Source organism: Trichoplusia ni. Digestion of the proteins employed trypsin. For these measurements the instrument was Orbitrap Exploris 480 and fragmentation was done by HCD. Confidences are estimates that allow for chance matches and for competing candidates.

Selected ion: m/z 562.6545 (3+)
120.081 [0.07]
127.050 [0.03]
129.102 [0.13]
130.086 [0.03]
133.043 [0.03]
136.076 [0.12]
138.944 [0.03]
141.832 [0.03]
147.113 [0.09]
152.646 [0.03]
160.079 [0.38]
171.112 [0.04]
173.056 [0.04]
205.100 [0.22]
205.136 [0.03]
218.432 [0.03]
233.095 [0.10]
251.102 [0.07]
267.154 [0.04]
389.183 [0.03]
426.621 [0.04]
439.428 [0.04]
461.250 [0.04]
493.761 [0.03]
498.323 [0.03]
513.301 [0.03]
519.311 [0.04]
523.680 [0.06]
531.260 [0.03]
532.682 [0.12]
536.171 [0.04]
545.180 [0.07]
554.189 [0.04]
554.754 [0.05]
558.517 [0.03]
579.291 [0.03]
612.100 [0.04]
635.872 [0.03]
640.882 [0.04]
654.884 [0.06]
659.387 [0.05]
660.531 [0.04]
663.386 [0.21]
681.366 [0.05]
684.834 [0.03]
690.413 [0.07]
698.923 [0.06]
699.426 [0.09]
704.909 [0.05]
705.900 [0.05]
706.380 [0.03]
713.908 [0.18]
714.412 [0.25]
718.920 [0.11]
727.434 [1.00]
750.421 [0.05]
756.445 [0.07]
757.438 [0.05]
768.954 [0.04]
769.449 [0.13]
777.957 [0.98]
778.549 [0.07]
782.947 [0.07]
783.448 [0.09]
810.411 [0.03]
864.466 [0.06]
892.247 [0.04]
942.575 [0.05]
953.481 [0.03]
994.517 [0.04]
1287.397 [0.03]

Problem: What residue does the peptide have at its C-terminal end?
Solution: Lysine, written K.

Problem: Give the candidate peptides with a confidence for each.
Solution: MTGGIQRGLILRNEK [near certain]

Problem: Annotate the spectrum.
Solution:
147.11 → y1 +K
659.39 → y5
942.58 → y8 +GLI
698.92 → y12++
727.43 → y13++ +G
777.96 → y14++ +T
233.10 → b2 +MT
705.90 → b13++
129.10 → y1-H2O
130.09 → y1-NH3
690.41 → y12-NH3++
718.92 → y13-NH3++
768.95 → y14-H2O++
769.45 → y14-NH3++
205.10 → a2
171.11 → int. GI
699.43 → y12++ isotope

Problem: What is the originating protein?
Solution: ATP-dependent 6-phosphofructokinase (LOC113496310, A0A7E5VSY2), residues 625 to 639.

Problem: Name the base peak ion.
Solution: For m/z 727.434, the assignment is y13++: the last 13 residues (GGIQRGLILRNEK), charge 2+.

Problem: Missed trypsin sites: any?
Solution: Missed sites: 2, after R7 and R12.